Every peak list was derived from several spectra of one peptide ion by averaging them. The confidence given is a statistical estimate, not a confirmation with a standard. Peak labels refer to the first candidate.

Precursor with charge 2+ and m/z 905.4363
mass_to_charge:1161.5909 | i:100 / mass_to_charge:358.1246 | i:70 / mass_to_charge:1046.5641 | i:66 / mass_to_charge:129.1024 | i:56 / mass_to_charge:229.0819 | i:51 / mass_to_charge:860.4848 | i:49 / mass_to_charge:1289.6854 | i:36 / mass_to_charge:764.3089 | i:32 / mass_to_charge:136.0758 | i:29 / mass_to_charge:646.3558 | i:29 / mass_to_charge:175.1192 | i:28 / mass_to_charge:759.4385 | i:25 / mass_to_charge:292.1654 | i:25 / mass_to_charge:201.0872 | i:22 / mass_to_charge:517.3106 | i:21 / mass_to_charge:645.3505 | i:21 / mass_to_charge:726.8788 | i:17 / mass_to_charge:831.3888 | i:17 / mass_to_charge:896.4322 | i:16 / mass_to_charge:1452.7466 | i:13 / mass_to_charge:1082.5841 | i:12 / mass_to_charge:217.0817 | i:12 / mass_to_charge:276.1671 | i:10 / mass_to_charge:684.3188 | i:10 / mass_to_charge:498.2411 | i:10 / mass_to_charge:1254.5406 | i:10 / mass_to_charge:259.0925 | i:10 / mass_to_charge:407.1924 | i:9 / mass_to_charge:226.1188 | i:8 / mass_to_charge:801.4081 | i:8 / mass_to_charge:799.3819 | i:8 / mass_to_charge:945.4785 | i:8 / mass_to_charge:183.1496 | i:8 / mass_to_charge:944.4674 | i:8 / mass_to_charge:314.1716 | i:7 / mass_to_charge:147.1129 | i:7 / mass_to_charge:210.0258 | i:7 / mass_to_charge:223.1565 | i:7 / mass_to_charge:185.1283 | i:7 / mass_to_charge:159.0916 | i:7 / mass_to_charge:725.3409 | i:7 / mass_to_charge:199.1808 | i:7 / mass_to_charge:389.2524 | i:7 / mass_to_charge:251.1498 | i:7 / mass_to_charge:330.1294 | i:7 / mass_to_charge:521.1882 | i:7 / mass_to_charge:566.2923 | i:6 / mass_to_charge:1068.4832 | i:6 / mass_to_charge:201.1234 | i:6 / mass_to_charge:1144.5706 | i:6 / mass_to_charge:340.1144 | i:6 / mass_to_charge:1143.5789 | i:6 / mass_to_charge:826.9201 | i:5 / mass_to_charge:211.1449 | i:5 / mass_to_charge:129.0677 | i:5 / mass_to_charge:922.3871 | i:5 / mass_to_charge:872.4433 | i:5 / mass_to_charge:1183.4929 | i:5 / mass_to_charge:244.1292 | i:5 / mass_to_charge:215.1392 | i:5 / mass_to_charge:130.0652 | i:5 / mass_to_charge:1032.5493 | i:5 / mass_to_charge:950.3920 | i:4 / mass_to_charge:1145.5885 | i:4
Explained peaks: y9 (1161.59) | b3 (358.12) | y8 (1046.56) | b2 (229.08) | y7 (860.48) | y10 (1289.69) | b6 (764.31) | imm Y (136.08) | y5 (646.36) | y1 (175.12) | y6 (759.44) | internal-YK (292.17) | a2 (201.09) | y4 (517.31) | y10^2 (645.35) | y11^2 (726.88) | parent-H2O^2 (896.43) | y11 (1452.75) | y2 (276.17) | internal-YKD (407.19) | imm W (159.09) | y3 (389.25) | a3 (330.13) | b4 (521.19) | y9-NH3 (1144.57) | b3-H2O (340.11) | y9-H2O (1143.58) | y13^2 (826.92) | a7 (922.39) | internal-KD (244.13) | internal-TI (215.14) | b7 (950.39) | y9-NH3 iso1 (1145.59)
Suggested sequence: (+27.99)-EAEYKDWTIEQITR (high, 99%)
PTMs: formylation on the N-terminus
Elemental formula: C80H120N20O28
Intensity explained: 72%
Cleavages seen: 13 of 13
Taxon: Escherichia coli
Residues the ladder does not order: none

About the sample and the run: Sample species: Escherichia coli. The method of fragmentation was HCD.